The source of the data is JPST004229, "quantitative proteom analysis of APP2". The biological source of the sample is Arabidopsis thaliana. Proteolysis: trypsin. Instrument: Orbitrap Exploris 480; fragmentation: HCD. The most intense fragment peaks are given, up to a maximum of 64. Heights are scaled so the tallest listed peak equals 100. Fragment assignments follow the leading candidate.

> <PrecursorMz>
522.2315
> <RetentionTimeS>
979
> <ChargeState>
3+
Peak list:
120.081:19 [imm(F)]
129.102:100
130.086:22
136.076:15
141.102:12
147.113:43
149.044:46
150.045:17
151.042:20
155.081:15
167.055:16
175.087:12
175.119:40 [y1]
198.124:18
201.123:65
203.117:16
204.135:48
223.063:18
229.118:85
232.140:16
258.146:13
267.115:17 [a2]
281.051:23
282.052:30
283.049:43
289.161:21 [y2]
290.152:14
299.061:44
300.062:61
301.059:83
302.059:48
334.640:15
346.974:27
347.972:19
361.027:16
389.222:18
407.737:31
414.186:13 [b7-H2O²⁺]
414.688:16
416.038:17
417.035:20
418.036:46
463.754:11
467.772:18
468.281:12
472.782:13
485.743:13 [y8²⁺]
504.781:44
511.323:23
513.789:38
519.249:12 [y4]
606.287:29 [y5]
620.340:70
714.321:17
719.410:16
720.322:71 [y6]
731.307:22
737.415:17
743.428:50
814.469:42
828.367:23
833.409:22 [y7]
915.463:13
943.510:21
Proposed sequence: M(ox)FNGEHINSTENR
How sure: highly likely
Monoisotopic mass: 1563.6736 Da
Intensity explained: 14%
Order not shown by the fragments: M1-E5, T10-E11